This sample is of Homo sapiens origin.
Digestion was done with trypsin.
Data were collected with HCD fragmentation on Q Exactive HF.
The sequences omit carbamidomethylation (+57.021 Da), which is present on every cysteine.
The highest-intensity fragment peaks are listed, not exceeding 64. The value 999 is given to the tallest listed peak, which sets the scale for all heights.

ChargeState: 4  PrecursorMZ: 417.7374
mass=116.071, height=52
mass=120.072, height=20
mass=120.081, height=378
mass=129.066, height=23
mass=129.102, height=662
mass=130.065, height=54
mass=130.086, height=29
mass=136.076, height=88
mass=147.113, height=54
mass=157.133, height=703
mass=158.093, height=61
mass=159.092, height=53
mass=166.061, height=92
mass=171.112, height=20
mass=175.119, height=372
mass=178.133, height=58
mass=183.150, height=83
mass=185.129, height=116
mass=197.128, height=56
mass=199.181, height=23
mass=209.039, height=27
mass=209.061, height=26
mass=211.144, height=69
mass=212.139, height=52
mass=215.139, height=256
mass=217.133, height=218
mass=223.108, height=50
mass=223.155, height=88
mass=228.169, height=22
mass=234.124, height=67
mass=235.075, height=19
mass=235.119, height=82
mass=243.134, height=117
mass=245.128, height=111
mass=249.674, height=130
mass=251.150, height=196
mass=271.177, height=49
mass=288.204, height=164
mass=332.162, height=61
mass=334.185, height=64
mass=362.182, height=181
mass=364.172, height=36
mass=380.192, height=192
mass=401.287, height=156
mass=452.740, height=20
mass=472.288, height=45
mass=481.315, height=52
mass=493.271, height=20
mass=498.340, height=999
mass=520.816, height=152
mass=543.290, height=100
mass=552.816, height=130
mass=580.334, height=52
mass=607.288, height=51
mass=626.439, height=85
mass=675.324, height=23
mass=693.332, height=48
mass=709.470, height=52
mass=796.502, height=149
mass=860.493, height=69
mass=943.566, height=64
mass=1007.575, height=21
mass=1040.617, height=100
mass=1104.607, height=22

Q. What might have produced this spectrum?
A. ALELHPFSM(ox)KPLLR - very strong, 99%

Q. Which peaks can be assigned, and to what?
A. 120.081 [immonium F]; 157.133 [a2]; 158.093 [y1-NH3]; 175.119 [y1]; 183.150 [PL-CO internal]; 185.129 [b2]; 211.144 [PL internal]; 215.139 [LE-CO internal]; 217.133 [PF-CO internal]; 223.155 [LH-CO internal]; 235.075 [SM(ox) internal]; 235.119 [HP internal]; 243.134 [LE internal]; 245.128 [PF internal]; 249.674 [y4^2]; 251.150 [LH internal]; 271.177 [y2-NH3]; 288.204 [y2]; 332.162 [PFS internal]; 362.182 [ELH-H2O internal]; 380.192 [ELH internal]; 401.287 [y3]; 481.315 [y4-NH3]; 498.340 [y4]; 520.816 [y9-CH4SO^2]; 552.816 [y9^2]; 607.288 [PFSM(ox)K internal]; 626.439 [y5]; 709.470 [y6-CH4SO]; 796.502 [y7-CH4SO]; 860.493 [y7]; 1007.575 [y8]

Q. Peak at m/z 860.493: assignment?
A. Assignment for m/z 860.493: y7, i.e. the last 7 residues (SMKPLLR), charge 1+.

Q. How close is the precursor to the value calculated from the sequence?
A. From the calculated m/z, 417.7380, an error of -1.4 ppm follows.

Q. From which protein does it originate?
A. Sperm-associated antigen 1 (SPAG1, Q07617), residues 513 to 526.